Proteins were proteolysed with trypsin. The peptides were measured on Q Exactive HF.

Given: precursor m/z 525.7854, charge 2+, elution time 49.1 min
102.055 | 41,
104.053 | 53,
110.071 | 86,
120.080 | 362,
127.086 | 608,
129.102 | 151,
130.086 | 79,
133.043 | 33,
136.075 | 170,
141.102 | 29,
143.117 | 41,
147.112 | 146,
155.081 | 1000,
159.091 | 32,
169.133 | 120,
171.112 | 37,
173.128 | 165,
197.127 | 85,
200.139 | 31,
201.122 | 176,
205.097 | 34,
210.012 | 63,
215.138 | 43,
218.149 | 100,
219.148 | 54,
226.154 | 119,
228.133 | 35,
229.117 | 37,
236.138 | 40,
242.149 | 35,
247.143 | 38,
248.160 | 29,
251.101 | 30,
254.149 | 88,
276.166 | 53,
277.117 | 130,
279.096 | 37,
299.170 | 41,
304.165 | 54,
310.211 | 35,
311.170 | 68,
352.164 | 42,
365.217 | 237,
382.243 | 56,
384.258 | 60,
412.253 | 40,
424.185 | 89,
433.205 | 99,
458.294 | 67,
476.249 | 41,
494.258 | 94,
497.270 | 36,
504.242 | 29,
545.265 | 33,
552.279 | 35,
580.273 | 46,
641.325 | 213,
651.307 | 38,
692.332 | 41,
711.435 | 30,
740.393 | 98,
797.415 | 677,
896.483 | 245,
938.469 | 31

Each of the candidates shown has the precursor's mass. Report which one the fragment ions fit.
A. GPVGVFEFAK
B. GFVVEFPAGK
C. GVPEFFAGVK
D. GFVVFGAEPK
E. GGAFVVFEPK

Option A: GPVGVFEFAK. b and y ion matches: 12 for A, 4 for B, 4 for C, 4 for D and 2 for E.

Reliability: 0.99
Peak assignments: 102.055 imm. E, 120.080 imm. F, 127.086 a2+, 129.102 y1-H2O+, 130.086 y1-NH3+, 147.112 y1+, 155.081 b2+, 169.133 int(PV-CO), 197.127 int(PV), 200.139 y2-H2O+, 201.122 y2-NH3+, 218.149 y2+, 219.148 int(VF-CO), 226.154 a3+, 236.138 b3-H2O+, 247.143 int(VF), 254.149 b3+, 277.117 int(FE), 304.165 int(GVF), 311.170 b4+, 365.217 y3+, 424.185 int(FEF), 433.205 int(GVFE), 476.249 y4-H2O+, 494.258 y4+, 497.270 y9++, 641.325 y5+, 740.393 y6+, 797.415 y7+, 896.483 y8+